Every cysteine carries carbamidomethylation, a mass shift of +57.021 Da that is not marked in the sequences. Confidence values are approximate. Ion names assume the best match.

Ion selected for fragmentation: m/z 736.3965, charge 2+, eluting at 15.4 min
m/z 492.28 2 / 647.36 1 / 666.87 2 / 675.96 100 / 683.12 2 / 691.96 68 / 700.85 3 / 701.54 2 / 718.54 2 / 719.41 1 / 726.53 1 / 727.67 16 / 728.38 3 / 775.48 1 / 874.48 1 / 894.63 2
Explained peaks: precursor-H2O 2+ 727.67, precursor-NH3 2+ 728.38
Hits:
  QQEIVVKGANETR [highly likely, 90%]
Modifications: none
Calculated mass: 1470.7791 Da
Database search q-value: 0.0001

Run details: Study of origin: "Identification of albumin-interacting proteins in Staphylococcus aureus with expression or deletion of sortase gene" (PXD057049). Biological source: Staphylococcus aureus. The sample: genotype: wild type; treatment: albumin bait; extract: albumin pull-down. Digestion protease: trypsin. The peptide ions were fragmented by CID; the mass spectrometer was LTQ Orbitrap Elite. Low-resolution MS/MS; allow 0.5 m/z on fragment masses.